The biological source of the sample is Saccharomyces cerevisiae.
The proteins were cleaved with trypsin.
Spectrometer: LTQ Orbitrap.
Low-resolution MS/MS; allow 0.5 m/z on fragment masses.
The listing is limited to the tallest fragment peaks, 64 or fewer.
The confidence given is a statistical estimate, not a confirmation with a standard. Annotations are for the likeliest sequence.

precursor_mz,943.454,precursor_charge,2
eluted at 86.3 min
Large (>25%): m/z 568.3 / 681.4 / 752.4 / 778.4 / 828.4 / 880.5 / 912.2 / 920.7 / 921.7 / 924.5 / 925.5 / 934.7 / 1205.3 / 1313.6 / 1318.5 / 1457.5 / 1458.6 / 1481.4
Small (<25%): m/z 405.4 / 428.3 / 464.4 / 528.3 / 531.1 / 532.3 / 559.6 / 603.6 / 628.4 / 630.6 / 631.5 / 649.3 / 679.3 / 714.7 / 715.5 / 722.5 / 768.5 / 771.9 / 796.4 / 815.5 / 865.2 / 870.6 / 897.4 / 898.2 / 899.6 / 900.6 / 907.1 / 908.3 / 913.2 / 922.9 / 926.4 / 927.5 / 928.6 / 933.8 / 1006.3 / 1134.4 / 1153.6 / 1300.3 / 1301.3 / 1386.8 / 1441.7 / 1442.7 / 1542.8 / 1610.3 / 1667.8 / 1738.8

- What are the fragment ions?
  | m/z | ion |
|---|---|
| 405.4 | y3 +ETR |
| 568.3 | y4 +Y |
| 681.4 | y5 +L |
| 752.4 | y6 +A |
| 880.5 | y7 +Q |
| 1153.6 | y9 +C(cam)I |
| 1313.6 | y10 +C(cam) |
| 1441.7 | y11 +Q |
| 1542.8 | y12 +T |
| 771.9 | y12(2+) |
| 828.4 | y13(2+) +I |
| 1006.3 | b8 |
| 1134.4 | b9 +Q |
| 1318.5 | b11 +AL |
| 1481.4 | b12 +Y |
| 715.5 | b6-H2O |
| 934.7 | parent-H2O(2+) |
| 1442.7 | y11 M+1 |

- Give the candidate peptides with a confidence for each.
  VMITQC(cam)C(cam)IQALYETR (prob. 99%)

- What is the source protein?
  rRNA-processing protein UTP23 (UTP23, Q12339), residues 59 to 73.

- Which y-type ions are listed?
  y3, y4, y5, y6, y7, y9, y10, y11, y12 and y13.

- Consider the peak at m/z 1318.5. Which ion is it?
  That peak, m/z 1318.5, is b11: the first 11 residues (VMITQCCIQAL), charge 1+.

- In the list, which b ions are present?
  b8, b9, b11 and b12.